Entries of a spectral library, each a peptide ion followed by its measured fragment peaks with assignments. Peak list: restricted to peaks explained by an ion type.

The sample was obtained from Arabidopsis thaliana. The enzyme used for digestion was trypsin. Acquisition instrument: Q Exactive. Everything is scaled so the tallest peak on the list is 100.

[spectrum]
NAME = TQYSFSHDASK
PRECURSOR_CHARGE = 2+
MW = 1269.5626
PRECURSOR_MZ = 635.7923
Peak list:
120.082=3% "imm F",
129.103=11% "y1-H2O+",
130.087=4% "y1-NH3+",
136.076=13% "imm Y",
147.114=12% "y1+",
202.120=6% "a2+",
212.104=12% "b2-H2O+",
213.089=3% "b2-NH3+",
216.135=3% "y2-H2O+",
225.100=4% "internal SH",
230.115=100% "b2+",
234.147=11% "y2+",
253.095=6% "internal HD",
305.184=12% "y3+",
340.128=11% "internal SHD",
420.211=17% "y4+",
557.273=19% "y5+",
576.262=5% "y10-H2O++",
576.761=18% "y10-NH3++",
609.264=4% "b5-H2O+",
626.288=4% "y6-H2O+",
644.304=25% "y6+",
791.376=20% "y7+",
878.406=48% "y8+",
1023.457=15% "y9-H2O+",
1041.468=81% "y9+"
How sure: 99%

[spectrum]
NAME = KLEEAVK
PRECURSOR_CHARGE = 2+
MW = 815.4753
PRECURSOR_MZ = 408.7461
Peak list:
129.103=100% "y1-H2O+",
130.087=49% "y1-NH3+",
143.118=16% "internal AV-CO",
147.114=49% "y1+",
171.114=11% "internal AV",
214.193=2% "a2+",
215.140=4% "internal LE-CO",
224.176=3% "b2-H2O+",
225.161=10% "b2-NH3+",
242.187=3% "b2+",
243.135=17% "internal LE",
246.183=17% "y2+",
259.094=4% "internal EE",
312.120=7% "internal EEA-H2O",
317.220=18% "y3+",
330.131=21% "internal EEA",
353.219=3% "b3-H2O+",
354.206=2% "b3-NH3+",
371.232=3% "b3+",
372.179=11% "internal LEE",
400.234=25% "prec-NH3++",
428.253=4% "y4-H2O+",
429.201=8% "internal EEAV",
443.216=19% "internal LEEA",
446.263=13% "y4+",
483.248=12% "b4-NH3+",
500.277=2% "b4+",
553.301=4% "b5-H2O+",
554.284=13% "b5-NH3+",
557.292=10% "y5-H2O+",
571.312=12% "b5+",
575.307=46% "y5+",
642.388=4% "a6+",
670.378=4% "b6+",
688.391=77% "y6+"
How sure: 85%
Not ruled out: KIEEAVK 10%